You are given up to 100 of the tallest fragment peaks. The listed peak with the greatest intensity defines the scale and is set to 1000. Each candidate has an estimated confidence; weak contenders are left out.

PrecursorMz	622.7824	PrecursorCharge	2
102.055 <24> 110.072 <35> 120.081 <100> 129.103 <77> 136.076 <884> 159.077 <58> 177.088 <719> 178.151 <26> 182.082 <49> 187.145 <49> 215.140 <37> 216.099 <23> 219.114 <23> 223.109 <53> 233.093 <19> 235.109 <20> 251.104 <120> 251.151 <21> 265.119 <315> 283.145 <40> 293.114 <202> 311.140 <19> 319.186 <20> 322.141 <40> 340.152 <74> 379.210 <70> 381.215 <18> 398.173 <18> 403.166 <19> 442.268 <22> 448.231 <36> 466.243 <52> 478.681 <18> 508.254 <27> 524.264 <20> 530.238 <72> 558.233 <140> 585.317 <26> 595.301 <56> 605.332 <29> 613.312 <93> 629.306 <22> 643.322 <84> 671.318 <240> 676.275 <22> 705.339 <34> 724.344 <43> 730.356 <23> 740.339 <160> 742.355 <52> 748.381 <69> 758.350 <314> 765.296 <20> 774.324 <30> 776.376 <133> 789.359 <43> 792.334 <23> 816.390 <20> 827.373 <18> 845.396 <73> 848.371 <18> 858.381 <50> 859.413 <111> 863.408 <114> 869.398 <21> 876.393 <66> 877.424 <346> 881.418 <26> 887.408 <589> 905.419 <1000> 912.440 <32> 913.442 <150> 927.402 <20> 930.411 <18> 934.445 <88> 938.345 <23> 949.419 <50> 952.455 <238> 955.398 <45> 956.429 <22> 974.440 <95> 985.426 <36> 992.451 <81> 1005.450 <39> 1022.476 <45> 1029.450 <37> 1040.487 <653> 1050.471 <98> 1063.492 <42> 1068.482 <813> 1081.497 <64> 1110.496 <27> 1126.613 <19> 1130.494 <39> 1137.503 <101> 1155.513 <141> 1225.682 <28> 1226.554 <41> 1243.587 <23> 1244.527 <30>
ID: YEAGHLSFYSA
Reliability: 99%
PTMs: none
Matched intensity: 77%
Cleavages seen: 9 of 10
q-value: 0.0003
Organism: Homo sapiens
Measured neutral mass: 1243.550 Da
Fragment annotation: y2 at 177.088; y3 at 340.152; y8 at 881.418; y9 at 952.455; y10 at 1081.497; b2 at 293.114; b5 at 558.233; b6 at 671.318; b7 at 758.350; b8 at 905.419; b9 at 1068.482; b10 at 1155.513; y2-H2O at 159.077; y3-H2O at 322.141; y8-H2O at 863.408; y9-H2O at 934.445; y10-H2O at 1063.492; b4-H2O at 403.166; b7-H2O at 740.339; b8-H2O at 887.408; b9-H2O at 1050.471; b10-H2O at 1137.503; a2 at 265.119; a5 at 530.238; a6 at 643.322; a7 at 730.356; a8 at 877.424; a9 at 1040.487; YS-CO internal at 223.109; YS-H2O internal at 233.093; SF internal at 235.109; YS internal at 251.104; HL internal at 251.151; FY-CO internal at 283.145; FY internal at 311.140; AGHL internal at 379.210; SFY internal at 398.173; immonium E at 102.055; immonium H at 110.072; immonium F at 120.081; immonium Y at 136.076

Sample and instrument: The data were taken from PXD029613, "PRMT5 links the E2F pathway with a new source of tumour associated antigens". Source organism: Homo sapiens. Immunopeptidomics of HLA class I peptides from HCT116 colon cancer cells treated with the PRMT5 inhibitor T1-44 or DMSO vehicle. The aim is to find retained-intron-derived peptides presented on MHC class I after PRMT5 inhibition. Experimental condition: strain: HCT116; material: colon cancer cells. Prep note: protease digestion skipped. Data acquired on Orbitrap Fusion Lumos.